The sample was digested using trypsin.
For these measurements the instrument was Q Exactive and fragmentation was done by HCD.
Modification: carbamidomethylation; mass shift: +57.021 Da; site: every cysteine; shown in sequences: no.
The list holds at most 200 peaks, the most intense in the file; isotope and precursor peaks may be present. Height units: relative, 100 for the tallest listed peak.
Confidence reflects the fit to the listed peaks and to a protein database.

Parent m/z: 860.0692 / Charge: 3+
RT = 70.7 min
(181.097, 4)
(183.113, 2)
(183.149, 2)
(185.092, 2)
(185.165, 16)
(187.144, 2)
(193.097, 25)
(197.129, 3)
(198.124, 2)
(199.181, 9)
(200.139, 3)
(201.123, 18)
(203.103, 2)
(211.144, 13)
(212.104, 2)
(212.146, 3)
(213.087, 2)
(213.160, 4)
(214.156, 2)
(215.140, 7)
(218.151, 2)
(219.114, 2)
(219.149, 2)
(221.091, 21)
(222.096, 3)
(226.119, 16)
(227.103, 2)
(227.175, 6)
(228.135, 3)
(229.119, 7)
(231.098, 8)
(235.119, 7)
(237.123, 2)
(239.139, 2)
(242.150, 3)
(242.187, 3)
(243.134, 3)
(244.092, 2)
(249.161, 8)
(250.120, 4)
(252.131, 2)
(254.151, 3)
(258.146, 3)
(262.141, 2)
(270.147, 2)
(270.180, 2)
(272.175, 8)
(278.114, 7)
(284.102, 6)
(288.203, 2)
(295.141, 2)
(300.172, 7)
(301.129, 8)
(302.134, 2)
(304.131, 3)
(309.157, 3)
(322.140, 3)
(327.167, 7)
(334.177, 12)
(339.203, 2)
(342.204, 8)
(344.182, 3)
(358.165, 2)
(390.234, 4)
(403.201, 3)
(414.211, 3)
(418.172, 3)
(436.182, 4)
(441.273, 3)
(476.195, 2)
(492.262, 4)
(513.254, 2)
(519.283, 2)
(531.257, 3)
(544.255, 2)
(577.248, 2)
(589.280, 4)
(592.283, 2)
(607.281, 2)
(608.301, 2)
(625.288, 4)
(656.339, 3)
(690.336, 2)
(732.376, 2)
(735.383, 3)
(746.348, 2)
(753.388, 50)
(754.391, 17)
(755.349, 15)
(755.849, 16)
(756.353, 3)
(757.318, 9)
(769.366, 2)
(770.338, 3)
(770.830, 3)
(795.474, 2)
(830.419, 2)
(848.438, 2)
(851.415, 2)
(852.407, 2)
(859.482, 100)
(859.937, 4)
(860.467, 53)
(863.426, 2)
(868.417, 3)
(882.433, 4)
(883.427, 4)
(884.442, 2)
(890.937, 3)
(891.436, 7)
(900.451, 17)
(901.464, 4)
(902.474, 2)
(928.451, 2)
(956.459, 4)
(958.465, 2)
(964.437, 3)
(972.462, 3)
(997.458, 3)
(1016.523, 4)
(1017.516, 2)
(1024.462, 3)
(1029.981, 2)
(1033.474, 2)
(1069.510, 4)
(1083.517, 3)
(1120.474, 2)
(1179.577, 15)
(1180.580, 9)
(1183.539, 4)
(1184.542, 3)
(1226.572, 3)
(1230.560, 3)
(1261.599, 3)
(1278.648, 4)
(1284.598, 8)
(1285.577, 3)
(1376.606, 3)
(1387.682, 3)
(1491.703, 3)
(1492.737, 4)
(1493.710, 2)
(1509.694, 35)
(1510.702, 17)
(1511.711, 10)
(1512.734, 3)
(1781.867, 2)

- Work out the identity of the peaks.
  262.141  y2 +DK
390.234  y3 +K
519.283  y4 +E
656.339  y5 +H
753.388  y6 +P
868.417  y7 +D
997.458  y8 +E
1183.539  y9 +W
592.283  y9^2
1284.598  y10 +T
1509.694  y12 +PQ
755.349  y12^2
890.937  y15^2 +GTL
972.462  y16^2 +Y
1029.981  y17^2 +N(deam)
1179.577  y19^2 +IW
221.091  b2 +GY
334.177  b3 +I
1069.510  b9
735.383  y6-H2O
1491.703  y12-H2O
746.348  y12-H2O^2
882.433  y15-NH3^2
193.097  a2
304.131  int. YGT-H2O
309.157  int. PQT-H2O
322.140  int. YGT
327.167  int. PQT
339.203  int. LPQ
607.281  int. PHEKD
757.318  int. PQTWED
222.096  b2 isotope
754.391  y6 isotope
755.849  y12^2 isotope
756.353  y12^2 2nd isotope
1184.542  y9 isotope
1510.702  y12 isotope
1511.711  y12 2nd isotope

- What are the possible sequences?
  GYIWN(deam)YGTLPQTWEDPHEKDK - highly likely, 95%

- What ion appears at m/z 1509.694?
  That peak, m/z 1509.694, is y12: the last 12 residues (PQTWEDPHEKDK), charge 1+.

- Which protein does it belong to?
  Inorganic pyrophosphatase 2, mitochondrial (PPA2, Q9H2U2), residues 137 to 157.

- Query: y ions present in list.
  y2, y3, y4, y5, y6, y7, y8, y9, y10, y12, y15, y16, y17 and y19.

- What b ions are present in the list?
  b2, b3 and b9.